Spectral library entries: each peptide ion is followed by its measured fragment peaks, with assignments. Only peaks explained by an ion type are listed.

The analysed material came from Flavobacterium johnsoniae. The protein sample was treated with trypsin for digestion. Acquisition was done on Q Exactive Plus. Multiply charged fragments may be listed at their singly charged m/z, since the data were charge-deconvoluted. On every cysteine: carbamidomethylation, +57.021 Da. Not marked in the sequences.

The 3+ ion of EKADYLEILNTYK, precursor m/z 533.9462
129.102 37 y(1)-H2O
130.086 13 y(1)-NH3
136.075 60 imm Y
147.112 17 y(1)
240.132 9 b(2)-H2O
310.176 16 y(2)
411.221 21 y(3)
416.194 9 b(7)-H2O 2+
525.261 25 y(4)
589.259 29 b(5)-H2O
638.350 100 y(5)
720.355 17 b(6)
751.433 27 y(6)
880.480 13 y(7)
Assignment confidence: almost certain, 99%

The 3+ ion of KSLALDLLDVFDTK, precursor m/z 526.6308
120.081 92 imm F
129.102 21 y(1)-H2O
147.113 14 y(1)
187.107 18 int. DV-CO
201.123 8 int. SL
215.103 8 int. DV
229.117 7 int. LD
248.160 41 y(2)
363.185 12 y(3)
510.255 33 y(4)
513.339 17 b(5)
609.327 16 y(5)
628.368 83 b(6)
724.349 100 y(6)
741.449 65 b(7)
837.434 14 y(7)
Assignment confidence: almost certain, 99%